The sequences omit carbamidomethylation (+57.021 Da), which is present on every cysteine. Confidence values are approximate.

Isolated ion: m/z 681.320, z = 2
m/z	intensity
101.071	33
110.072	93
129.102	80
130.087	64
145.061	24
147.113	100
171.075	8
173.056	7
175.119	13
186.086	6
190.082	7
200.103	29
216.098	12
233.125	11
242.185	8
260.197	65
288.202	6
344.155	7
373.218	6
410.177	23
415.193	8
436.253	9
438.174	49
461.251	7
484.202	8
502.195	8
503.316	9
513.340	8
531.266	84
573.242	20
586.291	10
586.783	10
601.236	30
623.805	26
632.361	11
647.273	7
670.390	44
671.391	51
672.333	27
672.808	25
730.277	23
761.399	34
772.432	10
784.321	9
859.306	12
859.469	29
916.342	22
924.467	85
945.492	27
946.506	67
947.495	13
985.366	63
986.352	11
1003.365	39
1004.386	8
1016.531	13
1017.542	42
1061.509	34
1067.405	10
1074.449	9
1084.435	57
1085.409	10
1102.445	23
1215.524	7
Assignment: DGQHYEEGSVIK
Estimated confidence: very strong
Other candidates: none
PTMs: none
Calculated mass: 1360.6259 Da
Explained intensity: 68%
Bonds covered: 11 of 11
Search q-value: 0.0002
Protein match: Tubulointerstitial nephritis antigen (TINAG, Q9UJW2)
Location: 123-134
Taxon: Homo sapiens
Order taken from the database: none
What each peak is: 101.071 Imm-Q, 110.072 Imm-H, 129.102 y(1)-H2O, 130.087 y(1)-NH3, 145.061 a(2), 147.113 y(1), 173.056 b(2), 186.086 internal GQ, 242.185 y(2)-H2O, 260.197 y(2), 410.177 a(4), 438.174 b(4), 502.195 b(9)++, 503.316 y(5), 531.266 y(9)++, 573.242 a(5), 586.291 y(10)-H2O++, 586.783 y(10)-NH3++, 601.236 b(5), 623.805 y(11)++, 632.361 y(6), 672.808 precursor-NH3++, 730.277 b(6), 761.399 y(7), 916.342 b(8), 924.467 y(8), 985.366 b(9)-H2O, 986.352 b(9)-NH3, 1003.365 b(9), 1074.449 a(10), 1084.435 b(10)-H2O, 1085.409 b(10)-NH3, 1102.445 b(10), 1215.524 b(11)

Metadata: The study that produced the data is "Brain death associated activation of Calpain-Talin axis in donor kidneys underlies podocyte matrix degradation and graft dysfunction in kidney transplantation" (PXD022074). Source species: Homo sapiens. Sample conditions: run type: fraction series; material: kidney cortex biopsy, pooled; fraction: gel slice 13. Protein digestion was performed with trypsin. The mass spectrometer was Q Exactive HF.